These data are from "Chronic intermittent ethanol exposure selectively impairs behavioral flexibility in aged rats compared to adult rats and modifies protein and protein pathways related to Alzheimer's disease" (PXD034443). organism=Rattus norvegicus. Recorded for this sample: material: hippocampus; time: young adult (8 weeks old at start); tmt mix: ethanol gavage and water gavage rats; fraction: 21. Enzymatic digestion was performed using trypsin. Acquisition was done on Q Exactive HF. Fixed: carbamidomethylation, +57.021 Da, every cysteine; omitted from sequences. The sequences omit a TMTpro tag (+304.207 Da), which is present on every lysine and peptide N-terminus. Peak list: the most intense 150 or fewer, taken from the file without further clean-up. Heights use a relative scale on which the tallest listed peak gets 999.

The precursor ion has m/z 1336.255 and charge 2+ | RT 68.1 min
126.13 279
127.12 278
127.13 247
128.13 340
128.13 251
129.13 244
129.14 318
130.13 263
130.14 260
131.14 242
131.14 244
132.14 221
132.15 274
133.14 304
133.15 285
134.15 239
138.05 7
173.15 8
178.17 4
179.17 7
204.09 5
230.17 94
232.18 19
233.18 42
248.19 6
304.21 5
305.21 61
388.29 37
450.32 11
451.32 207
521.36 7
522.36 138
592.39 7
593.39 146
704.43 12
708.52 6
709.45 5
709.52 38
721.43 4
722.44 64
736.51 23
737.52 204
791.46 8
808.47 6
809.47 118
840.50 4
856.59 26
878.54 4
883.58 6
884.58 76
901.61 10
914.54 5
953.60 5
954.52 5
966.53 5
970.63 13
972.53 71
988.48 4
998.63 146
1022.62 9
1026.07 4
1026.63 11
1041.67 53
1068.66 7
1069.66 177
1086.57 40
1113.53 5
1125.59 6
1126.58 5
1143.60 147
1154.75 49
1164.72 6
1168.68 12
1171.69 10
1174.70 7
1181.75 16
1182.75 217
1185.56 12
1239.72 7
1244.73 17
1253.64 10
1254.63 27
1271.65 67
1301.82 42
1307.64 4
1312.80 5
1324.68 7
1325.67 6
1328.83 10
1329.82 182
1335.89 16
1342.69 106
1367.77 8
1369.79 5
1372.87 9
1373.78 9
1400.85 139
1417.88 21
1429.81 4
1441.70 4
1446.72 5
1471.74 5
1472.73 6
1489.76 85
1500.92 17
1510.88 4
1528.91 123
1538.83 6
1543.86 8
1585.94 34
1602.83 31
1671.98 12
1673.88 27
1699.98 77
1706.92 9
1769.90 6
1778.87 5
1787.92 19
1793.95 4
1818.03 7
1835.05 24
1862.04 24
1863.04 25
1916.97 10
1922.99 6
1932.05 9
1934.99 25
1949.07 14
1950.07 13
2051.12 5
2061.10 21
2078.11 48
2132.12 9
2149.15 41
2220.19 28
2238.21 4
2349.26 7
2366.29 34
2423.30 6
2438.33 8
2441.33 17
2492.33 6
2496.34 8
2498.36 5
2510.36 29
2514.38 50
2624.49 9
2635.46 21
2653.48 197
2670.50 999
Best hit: KFNALFAQGNYSEAAK
Conf.: near certain
PTMs: only the fixed ones
Theoretical neutral mass: 2670.4951 Da
Bond coverage: 15 of 15
Protein match: Clathrin heavy chain 1 (Cltc, P11442)
Position in protein: 367-382
Measured neutral mass: 2670.495 Da
Stretches of unproven order: none
Labelled peaks:
- reporter, 126.13
- reporter, 127.12
- reporter, 127.13
- reporter, 128.13
- reporter, 128.13
- reporter, 129.13
- reporter, 129.14
- reporter, 130.13
- reporter, 130.14
- reporter, 131.14
- reporter, 131.14
- reporter, 132.14
- reporter, 132.15
- reporter, 133.14
- reporter, 133.15
- reporter, 134.15
- tag ion, 305.21
- y1+, 451.32
- y2+, 522.36
- y3+, 593.39
- y4-H2O+, 704.43
- a1+, 709.52
- y4+, 722.44
- b1+, 737.52
- y5-H2O+, 791.46
- y5+, 809.47
- a2+, 856.59
- b2+, 884.58
- y6-H2O+, 954.52
- b12-H2O++, 966.53
- a3+, 970.63
- y6+, 972.53
- b3+, 998.63
- a4+, 1041.67
- b4+, 1069.66
- y7+, 1086.57
- y8-H2O+, 1125.59
- y8+, 1143.60
- a5+, 1154.75
- b5+, 1182.75
- y9-H2O+, 1253.64
- y9-NH3+, 1254.63
- y9+, 1271.65
- a6+, 1301.82
- b6-NH3+, 1312.80
- y10-H2O+, 1324.68
- y10-H2O+ M+1, 1325.67
- b6+, 1329.82
- y10+, 1342.69
- b7+, 1400.85
- y11-H2O+, 1471.74
- y11-NH3+, 1472.73
- y11+, 1489.76
- a8+, 1500.92
- b8+, 1528.91
- b9+, 1585.94
- y12+, 1602.83
- a10+, 1671.98
- y13+, 1673.88
- b10+, 1699.98
- y14-H2O+, 1769.90
- y14+, 1787.92
- y15-H2O+, 1916.97
- b12-H2O+, 1932.05
- y15+, 1934.99
- b13-H2O+, 2061.10
- b14-H2O+, 2132.12